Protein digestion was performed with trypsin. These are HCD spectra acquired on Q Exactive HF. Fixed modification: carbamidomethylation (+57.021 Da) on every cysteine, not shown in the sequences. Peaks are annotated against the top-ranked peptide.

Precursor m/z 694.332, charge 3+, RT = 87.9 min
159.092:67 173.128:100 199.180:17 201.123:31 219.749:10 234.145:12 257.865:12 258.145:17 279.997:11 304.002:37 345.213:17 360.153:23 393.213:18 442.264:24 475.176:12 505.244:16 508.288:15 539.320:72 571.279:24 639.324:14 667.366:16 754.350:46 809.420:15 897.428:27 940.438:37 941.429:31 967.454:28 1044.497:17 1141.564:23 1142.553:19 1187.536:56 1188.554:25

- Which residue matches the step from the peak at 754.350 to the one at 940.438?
  Gap of 186.088 observed, consistent with residue mass 186.079 for tryptophan (W).

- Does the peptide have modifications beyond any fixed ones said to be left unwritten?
  Nope.

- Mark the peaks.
  345.213 = y3, 442.264 = y4, 539.320 = y5, 667.366 = y7, 897.428 = y9, 1044.497 = y10, 1141.564 = y11, 571.279 = y11(2+), 508.288 = b5, 639.324 = b6, 754.350 = b7, 940.438 = b8, 173.128 = TV-28 internal, 201.123 = TV internal, 360.153 = PFD internal, 393.213 = PPPT internal, 159.092 = immonium W

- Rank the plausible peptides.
  HGITVMDWPFDDGAPPPTK
P(correct): 0.99

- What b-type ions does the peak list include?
  b5, b6, b7 and b8.